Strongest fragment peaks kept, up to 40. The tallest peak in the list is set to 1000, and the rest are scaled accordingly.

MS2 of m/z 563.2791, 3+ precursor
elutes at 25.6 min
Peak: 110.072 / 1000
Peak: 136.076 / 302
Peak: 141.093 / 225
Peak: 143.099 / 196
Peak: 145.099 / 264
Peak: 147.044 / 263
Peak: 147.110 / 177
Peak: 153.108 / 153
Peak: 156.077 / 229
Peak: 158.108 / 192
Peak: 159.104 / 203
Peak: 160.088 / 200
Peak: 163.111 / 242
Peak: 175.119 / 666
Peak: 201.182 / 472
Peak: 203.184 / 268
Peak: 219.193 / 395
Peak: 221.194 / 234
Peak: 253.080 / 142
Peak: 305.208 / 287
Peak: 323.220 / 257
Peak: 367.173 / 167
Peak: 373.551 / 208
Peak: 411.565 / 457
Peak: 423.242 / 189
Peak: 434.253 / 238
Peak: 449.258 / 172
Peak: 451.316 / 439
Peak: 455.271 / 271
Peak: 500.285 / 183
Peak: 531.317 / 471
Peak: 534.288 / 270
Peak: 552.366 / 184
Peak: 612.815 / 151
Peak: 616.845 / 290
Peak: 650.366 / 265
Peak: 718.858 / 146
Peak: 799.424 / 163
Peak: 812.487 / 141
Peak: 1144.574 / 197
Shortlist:
1) ITQHPEM[Oxidation]GQNLTFR	unlikely
Measured neutral mass: 1686.815 Da
Ions assigned:
- Imm-H, 110.07
- y1, 175.12
- y5, 650.37
- y10-CH4SO, 1144.57
- y3, 423.24

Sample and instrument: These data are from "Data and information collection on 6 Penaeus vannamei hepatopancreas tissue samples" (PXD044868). organism=Penaeus vannamei. Experimental condition: material: hepatopancreas; treatment: white spot syndrome virus infection; time: 12 h post infection. Digestion enzyme: trypsin. Instrument = Q Exactive HF.